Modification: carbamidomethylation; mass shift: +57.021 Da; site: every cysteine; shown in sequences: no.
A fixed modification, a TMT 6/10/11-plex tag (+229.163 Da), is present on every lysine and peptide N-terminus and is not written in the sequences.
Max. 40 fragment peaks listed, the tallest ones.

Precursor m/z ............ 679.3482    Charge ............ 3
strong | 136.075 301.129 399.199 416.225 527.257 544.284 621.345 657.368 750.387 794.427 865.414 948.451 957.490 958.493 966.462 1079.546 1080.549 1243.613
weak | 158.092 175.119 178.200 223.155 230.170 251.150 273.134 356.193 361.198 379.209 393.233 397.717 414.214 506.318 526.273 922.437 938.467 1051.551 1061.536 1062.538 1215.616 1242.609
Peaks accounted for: 175.119 y1 | 416.225 y4 | 544.284 y5 | 657.368 y6 | 794.427 y7 | 397.717 y7^2+ | 957.490 y8 | 393.233 b1 | 506.318 b2 | 621.345 b3 | 750.387 b4 | 865.414 b5 | 966.462 b6 | 1079.546 b7 | 1242.609 b8 | 158.092 y1-NH3 | 399.199 y4-NH3 | 526.273 y5-H2O | 527.257 y5-NH3 | 948.451 b6-H2O | 1061.536 b7-H2O | 938.467 a6 | 1051.551 a7 | 223.155 HL-CO internal | 251.150 HL internal | 273.134 YH-CO internal | 301.129 YH internal | 379.209 HLQ internal | 414.214 IYH internal | 136.075 Imm-Y | 230.170 whole tag | 958.493 y8 isotope | 1080.549 b7 isotope
Rank 1: YLDEDTIYHLQPSGR
How sure: 0.99
Formula: C88[13C]4H139N22[15N]O29
Theoretical neutral mass: 2035.0214 Da
Precursor mass error: +0.7 ppm
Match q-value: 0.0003
From protein: S-adenosylmethionine synthase isoform type-2 (Mat2a, Q3THS6)
Position in protein: 235-249
Protein's organism: Mus musculus
Measured neutral mass: 2035.023 Da
Order not fixed by the main ion series: P12-G14

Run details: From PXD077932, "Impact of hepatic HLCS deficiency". Origin (species): Mus musculus. Experimental condition: run type: fraction series; material: liver; genotype: Hlcs floxed; time: 24 h fasted; tmt mix: eGFP-injected control and iCre-injected Hlcs liver knockout; fraction: 14. Protease for the digest: trypsin. Instrument: Orbitrap Fusion Lumos (fragmentation by HCD).